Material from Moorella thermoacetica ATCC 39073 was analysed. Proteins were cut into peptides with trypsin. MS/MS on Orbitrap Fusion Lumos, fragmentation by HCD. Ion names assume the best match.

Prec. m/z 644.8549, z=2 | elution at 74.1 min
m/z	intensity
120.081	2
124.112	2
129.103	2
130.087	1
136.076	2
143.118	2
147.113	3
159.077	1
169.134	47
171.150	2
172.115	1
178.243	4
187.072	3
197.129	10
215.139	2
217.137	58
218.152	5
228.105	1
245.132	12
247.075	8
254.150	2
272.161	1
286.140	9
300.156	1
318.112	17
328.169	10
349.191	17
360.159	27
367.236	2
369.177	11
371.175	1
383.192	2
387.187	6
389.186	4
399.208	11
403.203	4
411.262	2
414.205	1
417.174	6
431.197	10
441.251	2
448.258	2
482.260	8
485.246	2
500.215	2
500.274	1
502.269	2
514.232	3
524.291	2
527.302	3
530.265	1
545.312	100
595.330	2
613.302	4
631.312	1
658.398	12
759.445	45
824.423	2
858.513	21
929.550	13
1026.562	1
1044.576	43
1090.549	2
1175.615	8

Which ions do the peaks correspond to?
129.103 is y1-H2O; 130.087 is y1-NH3; 147.113 is y1; 159.077 is int DA-CO; 169.134 is int PV-CO; 187.072 is int DA; 197.129 is int PV; 215.139 is int TI; 217.137 is a2; 218.152 is y2; 245.132 is b2; 247.075 is int MD; 254.150 is int AVT-H2O; 272.161 is int AVT; 286.140 is int DAV; 318.112 is int MDA; 328.169 is int PVM; 349.191 is y3; 360.159 is b3; 387.187 is int DAVT; 399.208 is int PVMA; 403.203 is a4; 411.262 is int VTIP; 431.197 is b4; 441.251 is int IPVM; 448.258 is y4; 502.269 is a5; 530.265 is b5; 545.312 is y5; 613.302 is b6-H2O; 631.312 is b6; 658.398 is y6; 759.445 is y7; 858.513 is y8; 929.550 is y9; 1026.562 is y10-H2O; 1044.576 is y10; 1175.615 is y11

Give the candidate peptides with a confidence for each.
IMDAVTIPVMAK
Confidence in the match: firm
Other contenders: n/a

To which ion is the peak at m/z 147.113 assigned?
That's y1 at m/z 147.113, in other words the last residue (K), charge 1+.